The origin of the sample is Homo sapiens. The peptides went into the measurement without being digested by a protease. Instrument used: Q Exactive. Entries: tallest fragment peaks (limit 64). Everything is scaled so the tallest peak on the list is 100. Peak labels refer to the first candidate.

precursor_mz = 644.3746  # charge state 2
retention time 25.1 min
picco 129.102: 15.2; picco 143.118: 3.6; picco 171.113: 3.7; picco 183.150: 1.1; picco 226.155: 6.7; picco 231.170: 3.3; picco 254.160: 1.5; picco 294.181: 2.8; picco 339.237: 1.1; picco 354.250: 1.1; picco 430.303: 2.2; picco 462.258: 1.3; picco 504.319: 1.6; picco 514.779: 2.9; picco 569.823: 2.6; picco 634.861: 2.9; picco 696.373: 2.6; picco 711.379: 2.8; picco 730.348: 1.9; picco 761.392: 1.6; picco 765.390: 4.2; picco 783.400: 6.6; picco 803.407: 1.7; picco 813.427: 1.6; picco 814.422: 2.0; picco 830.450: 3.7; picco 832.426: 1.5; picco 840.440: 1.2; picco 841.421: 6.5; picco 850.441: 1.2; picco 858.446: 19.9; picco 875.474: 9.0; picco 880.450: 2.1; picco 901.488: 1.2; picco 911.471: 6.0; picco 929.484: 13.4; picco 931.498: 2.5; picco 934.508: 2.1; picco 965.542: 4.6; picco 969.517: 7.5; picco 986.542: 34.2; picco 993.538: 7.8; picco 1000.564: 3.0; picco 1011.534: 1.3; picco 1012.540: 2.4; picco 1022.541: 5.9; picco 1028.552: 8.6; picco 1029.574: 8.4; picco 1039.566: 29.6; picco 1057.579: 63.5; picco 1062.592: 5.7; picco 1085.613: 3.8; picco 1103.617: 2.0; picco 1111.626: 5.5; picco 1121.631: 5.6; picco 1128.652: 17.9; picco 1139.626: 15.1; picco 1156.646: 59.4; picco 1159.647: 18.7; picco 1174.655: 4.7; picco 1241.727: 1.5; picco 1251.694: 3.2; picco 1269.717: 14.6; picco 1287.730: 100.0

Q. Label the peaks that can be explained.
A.
m/z 231.17: y2 +VL
m/z 430.30: y4 +KA
m/z 934.51: y8
m/z 1062.59: y9 +K
m/z 1159.65: y10 +P
m/z 226.16: b2 +KP
m/z 354.25: b3 +K
m/z 711.38: b6 +ENN
m/z 858.45: b7 +F
m/z 986.54: b8 +K
m/z 1057.58: b9 +A
m/z 1156.65: b10 +V
m/z 840.44: b7-H2O
m/z 841.42: b7-NH3
m/z 969.52: b8-NH3
m/z 1039.57: b9-H2O
m/z 1139.63: b10-NH3
m/z 569.82: b10-H2O++
m/z 830.45: a7
m/z 1128.65: a10
m/z 143.12: internal-AV-CO
m/z 171.11: internal-AV
m/z 730.35: internal-PKENNF

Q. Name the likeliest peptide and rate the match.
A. KPKENNFKAVL (99%)
Another precursor seems to contribute: RPHAPHSPIKF/2 at m/z 643.86, with b2 254.16, y2 294.18, b4 462.26, y4 504.32, b6 696.37, b7 783.40, b8 880.45, b9 993.54, b10 1121.63